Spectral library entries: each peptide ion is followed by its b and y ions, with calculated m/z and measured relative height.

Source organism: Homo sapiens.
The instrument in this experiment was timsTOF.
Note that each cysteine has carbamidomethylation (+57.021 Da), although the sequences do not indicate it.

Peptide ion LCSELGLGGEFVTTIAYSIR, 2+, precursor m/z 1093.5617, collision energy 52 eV
375.235 97 y3
490.197 62 b4
609.336 73 y5
660.302 33 b6
722.420 91 y6
773.386 52 b7
823.467 100 y7
924.515 55 y8
1262.609 69 b12

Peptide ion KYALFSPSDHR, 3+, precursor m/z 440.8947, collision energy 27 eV
476.287 90 b4
514.237 86 y4
611.290 91 y5
623.355 100 b5
698.322 91 y6
845.390 11 y7

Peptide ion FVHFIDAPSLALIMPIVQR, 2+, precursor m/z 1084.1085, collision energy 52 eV
384.203 82 b3
402.246 23 y3
515.330 47 y4
531.271 100 b4
612.383 20 y5
644.355 23 b5
743.423 70 y6
759.382 21 b6
830.420 51 b7
856.507 78 y7
927.472 23 b8
969.591 47 y8
1014.504 24 b9
1198.625 55 b11
1337.797 20 y12
1408.834 19 y13
1424.794 19 b13
1523.861 41 y14